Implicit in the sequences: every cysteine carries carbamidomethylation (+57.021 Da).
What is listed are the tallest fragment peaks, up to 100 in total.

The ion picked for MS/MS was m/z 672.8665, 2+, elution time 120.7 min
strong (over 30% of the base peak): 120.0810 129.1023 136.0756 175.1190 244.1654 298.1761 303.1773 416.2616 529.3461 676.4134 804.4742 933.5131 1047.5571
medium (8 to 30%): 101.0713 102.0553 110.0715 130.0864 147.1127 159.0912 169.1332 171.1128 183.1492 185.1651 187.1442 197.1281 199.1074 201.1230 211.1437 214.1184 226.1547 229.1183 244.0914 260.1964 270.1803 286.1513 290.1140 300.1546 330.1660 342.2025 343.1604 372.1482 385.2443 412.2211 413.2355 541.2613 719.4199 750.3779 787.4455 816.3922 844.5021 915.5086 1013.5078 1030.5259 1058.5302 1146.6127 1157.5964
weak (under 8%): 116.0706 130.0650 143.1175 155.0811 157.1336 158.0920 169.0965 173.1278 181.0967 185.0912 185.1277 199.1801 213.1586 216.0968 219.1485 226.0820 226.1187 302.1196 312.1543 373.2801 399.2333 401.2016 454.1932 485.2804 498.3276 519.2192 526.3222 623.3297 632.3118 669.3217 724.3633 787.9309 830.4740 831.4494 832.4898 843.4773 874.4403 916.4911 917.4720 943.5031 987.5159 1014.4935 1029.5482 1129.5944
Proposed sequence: [+27.9949]-GIVNEQFLLQR [90%]
Modifications: formylation on the N-terminus
Elemental formula: C60H97N17O18
Theoretical neutral mass: 1343.7197 Da
Precursor error: -1.0 ppm
Share of listed intensity explained: 57%
From protein: Very long-chain specific acyl-CoA dehydrogenase, mitochondrial (Acadvl, P50544)
Residues: 558-568
Order not fixed by the main ion series: G1-I2
Peak assignments: 175.1190 y1, 303.1773 y2, 416.2616 y3, 529.3461 y4, 676.4134 y5, 804.4742 y6, 933.5131 y7, 1047.5571 y8, 199.1074 b2, 298.1761 b3, 412.2211 b4, 541.2613 b5, 669.3217 b6, 816.3922 b7, 158.0920 y1-NH3, 286.1513 y2-NH3, 399.2333 y3-NH3, 787.4455 y6-NH3, 915.5086 y7-H2O, 916.4911 y7-NH3, 1029.5482 y8-H2O, 1030.5259 y8-NH3, 1129.5944 y9-NH3, 181.0967 b2-H2O, 171.1128 a2, 270.1803 a3, 185.1651 internal IV-CO, 213.1586 internal IV, 214.1184 internal VN, 216.0968 internal NE-CO, 226.0820 internal NE-H2O, 244.0914 internal NE, 343.1604 internal VNE, 372.1482 internal NEQ, 519.2192 internal NEQF, 101.0713 imm(Q), 102.0553 imm(E), 120.0810 imm(F)

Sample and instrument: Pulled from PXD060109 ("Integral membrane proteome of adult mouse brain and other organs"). The sample was obtained from Mus musculus. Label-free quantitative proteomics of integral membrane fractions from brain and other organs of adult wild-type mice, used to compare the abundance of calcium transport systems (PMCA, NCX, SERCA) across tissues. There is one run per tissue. The sample: genotype: wild type; material: heart; extract: integral membrane fraction (carbonate-extracted); time: adult. The proteins had been digested by trypsin.